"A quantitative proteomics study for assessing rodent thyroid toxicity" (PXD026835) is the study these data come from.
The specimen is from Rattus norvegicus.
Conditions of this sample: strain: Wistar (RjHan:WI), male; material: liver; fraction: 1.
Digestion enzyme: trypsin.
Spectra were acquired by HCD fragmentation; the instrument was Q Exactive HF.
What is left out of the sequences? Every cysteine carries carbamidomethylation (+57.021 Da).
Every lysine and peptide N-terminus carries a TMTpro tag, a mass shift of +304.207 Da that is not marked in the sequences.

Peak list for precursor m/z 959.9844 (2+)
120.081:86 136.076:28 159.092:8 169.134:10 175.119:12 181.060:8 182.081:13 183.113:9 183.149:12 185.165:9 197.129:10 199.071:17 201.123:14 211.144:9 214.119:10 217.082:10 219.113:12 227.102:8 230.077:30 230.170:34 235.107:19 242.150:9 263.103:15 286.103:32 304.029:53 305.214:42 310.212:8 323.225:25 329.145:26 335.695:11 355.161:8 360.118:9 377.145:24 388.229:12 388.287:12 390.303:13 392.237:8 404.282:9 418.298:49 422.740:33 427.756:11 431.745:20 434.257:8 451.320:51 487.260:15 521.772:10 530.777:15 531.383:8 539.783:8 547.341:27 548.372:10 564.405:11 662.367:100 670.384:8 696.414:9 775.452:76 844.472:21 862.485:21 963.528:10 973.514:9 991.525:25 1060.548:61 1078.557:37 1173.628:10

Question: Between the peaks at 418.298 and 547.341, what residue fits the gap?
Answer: The residue mass of glutamate (E) is 129.043, which matches the gap of 129.043.

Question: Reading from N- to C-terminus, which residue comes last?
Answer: Tyrosine, Y.

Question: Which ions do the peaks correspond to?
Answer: 182.081 is y1; 418.298 is b1; 547.341 is b2; 662.367 is b3; 775.452 is b4; 862.485 is b5; 991.525 is b6; 1078.557 is b7; 235.107 is y2-H2O; 844.472 is b5-H2O; 973.514 is b6-H2O; 1060.548 is b7-H2O; 1173.628 is b8-H2O; 390.303 is a1; 963.528 is a6; 183.113 is internal-LS-H2O; 199.071 is internal-SE-H2O; 201.123 is internal-LS; 214.119 is internal-VN; 217.082 is internal-SE; 219.113 is internal-FA; 230.077 is internal-ND; 263.103 is internal-DF; 329.145 is internal-VND; 377.145 is internal-NDF; 120.081 is imm(F); 136.076 is imm(Y); 305.214 is intact tag

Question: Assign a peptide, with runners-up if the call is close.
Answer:
1. LEDLSESIVNDFAY	near certain, 99%

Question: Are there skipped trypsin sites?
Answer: No site was missed.

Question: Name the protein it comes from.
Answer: Transmembrane emp24 domain-containing protein 10 (Tmed10, Q63584), residues 154 to 167.

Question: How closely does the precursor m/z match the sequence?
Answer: The computed m/z is 959.9839; the error is therefore +0.5 ppm.